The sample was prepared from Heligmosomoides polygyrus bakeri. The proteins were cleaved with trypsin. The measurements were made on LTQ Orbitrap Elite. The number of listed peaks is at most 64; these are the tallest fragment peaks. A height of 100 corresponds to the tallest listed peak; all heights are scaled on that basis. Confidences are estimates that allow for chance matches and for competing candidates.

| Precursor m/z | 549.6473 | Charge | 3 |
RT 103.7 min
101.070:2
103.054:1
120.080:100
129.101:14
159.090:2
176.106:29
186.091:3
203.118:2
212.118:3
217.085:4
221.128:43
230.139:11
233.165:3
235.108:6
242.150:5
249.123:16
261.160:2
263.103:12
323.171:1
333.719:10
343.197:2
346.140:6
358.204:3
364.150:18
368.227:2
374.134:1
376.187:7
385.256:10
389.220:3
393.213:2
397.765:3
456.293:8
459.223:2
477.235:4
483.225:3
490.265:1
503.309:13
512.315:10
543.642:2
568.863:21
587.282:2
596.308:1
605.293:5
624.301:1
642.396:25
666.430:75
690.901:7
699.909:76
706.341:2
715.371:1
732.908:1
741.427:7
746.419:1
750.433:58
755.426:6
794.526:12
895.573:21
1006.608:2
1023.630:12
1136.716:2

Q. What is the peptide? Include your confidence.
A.
- FTDFLQTKPLAPIR (99%)

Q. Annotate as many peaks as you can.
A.
101.070  imm(Q)
120.080  imm(F)
221.128  a2
233.165  internal FL-28
235.108  internal DF-28
242.150  internal LQ
249.123  b2
261.160  internal FL
263.103  internal DF
333.719  y6(2+)
343.197  internal LQT
346.140  b3-18
364.150  b3
368.227  y3-17
376.187  internal DFL
385.256  y3
389.220  internal FLQ
397.765  y7(2+)
456.293  y4
477.235  internal TDFL
490.265  internal FLQT
503.309  y9-18(2+)
512.315  y9(2+)
543.642  precursor-18(3+)
568.863  y10(2+)
596.308  a5
624.301  b5
642.396  y11(2+)
666.430  y6
690.901  y12-18(2+)
699.909  y12(2+)
741.427  y13-18(2+)
750.433  y13(2+)
794.526  y7
895.573  y8
1006.608  y9-17
1023.630  y9
1136.716  y10

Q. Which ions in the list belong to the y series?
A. y3, y4, y6, y7, y8, y9, y10, y11, y12 and y13.